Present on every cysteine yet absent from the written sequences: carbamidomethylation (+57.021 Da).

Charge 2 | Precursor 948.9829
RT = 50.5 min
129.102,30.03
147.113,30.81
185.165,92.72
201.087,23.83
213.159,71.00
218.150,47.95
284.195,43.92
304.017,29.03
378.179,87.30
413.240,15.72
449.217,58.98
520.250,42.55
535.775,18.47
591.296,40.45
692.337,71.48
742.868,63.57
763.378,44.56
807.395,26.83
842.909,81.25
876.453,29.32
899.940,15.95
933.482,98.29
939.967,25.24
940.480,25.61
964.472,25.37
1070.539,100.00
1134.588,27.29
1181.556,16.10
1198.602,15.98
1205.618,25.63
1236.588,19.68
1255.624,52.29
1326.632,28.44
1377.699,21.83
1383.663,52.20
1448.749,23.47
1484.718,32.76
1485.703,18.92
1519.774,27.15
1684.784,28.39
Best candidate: VIAETGAGQHGLATAAACAK, confident, 99%
Elemental formula: C79H133N25O27S; Calculated monoisotopic mass: 1895.9523 Da; Mass error: -0.6 ppm; Share of listed intensity explained: 93%; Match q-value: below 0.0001; Protein match: Tryptophan synthase beta chain (trpB, A0ABN0BAS4); Residues: 117-136; Residues whose order the peaks leave open: V1-I2, G6-A7
Annotated peaks:
129.102,y1-H2O
147.113,y1
185.165,a2
201.087,AE internal
213.159,b2
218.150,y2
284.195,b3
378.179,y3
413.240,b4
449.217,y4
520.250,y5
535.775,y11^2
591.296,y6
692.337,y7
742.868,y16^2
763.378,y8
807.395,y17^2
842.909,y18^2
876.453,y9
933.482,y10
939.967,p-H2O^2
940.480,p-NH3^2
964.472,b10
1070.539,y11
1134.588,b12
1181.556,y12-NH3
1198.602,y12
1205.618,b13
1255.624,y13
1377.699,b15
1383.663,y15
1448.749,b16
1484.718,y16
1519.774,b17
1684.784,y18

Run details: The sample was obtained from Helicobacter cinaedi CCUG 18818 = ATCC BAA-847. The sample: strain: ATCC BAA-847. Digestion was done with trypsin. What were the spectra measured on? Q Exactive HF.